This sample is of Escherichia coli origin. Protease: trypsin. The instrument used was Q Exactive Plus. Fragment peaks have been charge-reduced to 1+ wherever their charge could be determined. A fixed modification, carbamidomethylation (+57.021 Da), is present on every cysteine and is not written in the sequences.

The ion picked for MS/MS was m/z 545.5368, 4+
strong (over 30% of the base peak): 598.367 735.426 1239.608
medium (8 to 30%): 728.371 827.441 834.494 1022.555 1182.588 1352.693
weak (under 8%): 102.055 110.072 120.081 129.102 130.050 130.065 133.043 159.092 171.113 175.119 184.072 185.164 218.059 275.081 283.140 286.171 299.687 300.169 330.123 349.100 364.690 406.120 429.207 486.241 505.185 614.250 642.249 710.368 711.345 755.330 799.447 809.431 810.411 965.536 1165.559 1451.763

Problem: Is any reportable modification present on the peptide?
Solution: No.

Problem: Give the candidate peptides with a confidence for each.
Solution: NGKWLEVLGCGMVHPNVLR (high, 99%)

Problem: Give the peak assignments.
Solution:
102.055 imm. E
110.072 imm. H
133.043 imm. C(cam)
159.092 imm. W
171.113 int LG
175.119 y1
218.059 int GC
275.081 int GCG
283.140 b3-NH3
299.687 y5++
300.169 b3
349.100 int CGM
364.690 b6++
406.120 int GCGM
486.241 b4
598.367 y5
710.368 b6-H2O
711.345 b6-NH3
728.371 b6
735.426 y6
799.447 a7
809.431 b7-H2O
810.411 b7-NH3
827.441 b7
834.494 y7
965.536 y8
1022.555 y9
1165.559 y10-NH3
1182.588 y10
1239.608 y11
1352.693 y12
1451.763 y13

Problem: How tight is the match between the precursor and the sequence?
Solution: Error -0.4 ppm vs. calculated m/z 545.5370.